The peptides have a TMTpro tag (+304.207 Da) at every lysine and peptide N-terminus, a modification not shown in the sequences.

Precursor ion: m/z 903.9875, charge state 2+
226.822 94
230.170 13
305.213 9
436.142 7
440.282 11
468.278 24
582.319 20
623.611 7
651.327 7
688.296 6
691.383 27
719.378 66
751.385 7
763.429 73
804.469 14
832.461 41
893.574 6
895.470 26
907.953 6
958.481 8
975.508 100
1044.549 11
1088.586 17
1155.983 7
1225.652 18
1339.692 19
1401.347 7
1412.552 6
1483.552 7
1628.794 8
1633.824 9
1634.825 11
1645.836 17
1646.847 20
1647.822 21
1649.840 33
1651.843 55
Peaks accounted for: y9 = 975.508; y7 = 763.429; b3 = 719.378; b4 = 832.461; a3 = 691.383; p-NH3²⁺ = 895.470; b1 = 468.278; b2 = 582.319; y12 = 1339.692; y11 = 1225.652; y10 = 1088.586; a4 = 804.469; a1 = 440.282; b6 = 1044.549; whole tag = 305.213; y9-NH3 = 958.481; b11-H2O²⁺ = 751.385; b9-H2O²⁺ = 651.327
Best match: YNHIPDTSSLSIR [0.90]
Modifications: only the fixed ones | Theoretical neutral mass: 1805.9597 Da | Precursor error: +0.4 ppm | Share of listed intensity explained: 60% | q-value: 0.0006

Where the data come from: Proteins were cut into peptides with trypsin. Instrument = Orbitrap Fusion Lumos.